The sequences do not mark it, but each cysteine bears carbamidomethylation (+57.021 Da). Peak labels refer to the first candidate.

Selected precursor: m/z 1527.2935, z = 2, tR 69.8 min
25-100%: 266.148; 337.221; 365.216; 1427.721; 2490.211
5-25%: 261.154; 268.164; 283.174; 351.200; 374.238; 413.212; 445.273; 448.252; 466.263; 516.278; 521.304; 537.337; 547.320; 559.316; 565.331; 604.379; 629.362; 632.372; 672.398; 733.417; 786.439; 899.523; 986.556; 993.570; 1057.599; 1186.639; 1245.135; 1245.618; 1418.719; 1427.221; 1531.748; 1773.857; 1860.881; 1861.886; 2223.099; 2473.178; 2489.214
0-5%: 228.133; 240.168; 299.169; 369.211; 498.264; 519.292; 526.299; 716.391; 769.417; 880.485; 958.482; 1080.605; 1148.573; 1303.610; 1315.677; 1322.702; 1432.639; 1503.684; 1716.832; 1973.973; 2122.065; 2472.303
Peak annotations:
- 365.216: int(VPPA)
- 266.148: int(PPA)
- 2490.211: y24+i
- 565.331: b6
- 786.439: y7
- 261.154: y2
- 547.320: b6-H2O
- 559.316: y5
- 466.263: b5
- 1427.221: y28²⁺
- 448.252: b5-H2O
- 2489.214: y24
- 1861.886: y18+i
- 268.164: int(PAV)
- 445.273: y4
- 986.556: y9
- 374.238: y3
- 537.337: a6
- 629.362: int(PGITFL)
- 672.398: y6
- 1860.881: y18
- 1057.599: y10
- 413.212: int(NLNA)
- 1773.857: y17
- 1531.748: y14
- 899.523: y8
- 516.278: int(PGITF)
- 1245.135: y24²⁺
- 1418.719: y28-NH3²⁺
- 1186.639: y11
- 299.169: int(LNA)
- 1315.677: y12
- 1080.605: b11
- 228.133: int(IN)
- 369.211: int(PGIT)
- 519.292: int(PPAVPG)
- 1716.832: y16
- 1973.973: y19
- 769.417: y7-NH3
Possible identities:
1) TVPPAVPGITFLSGGQSEEEASINLNAINK, probability 99%
Mods: none | Molecular formula: C134H217N35O46 | Theoretical neutral mass: 3052.5717 Da | Matched intensity: 70% | Residues the ladder does not order: T1-V2, P3-A5, P7-F11, G15-Q16, S17-E18, N29-K30

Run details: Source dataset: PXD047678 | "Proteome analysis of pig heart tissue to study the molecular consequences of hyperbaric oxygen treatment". Species: Sus scrofa domesticus. Sample details: material: heart tissue (left ventricle); treatment: control (normobaric ventilation); extract: Triton X-100 insoluble pellet (myofilaments). The peptides result from digestion with trypsin. Instrument: Q Exactive (fragmentation by HCD).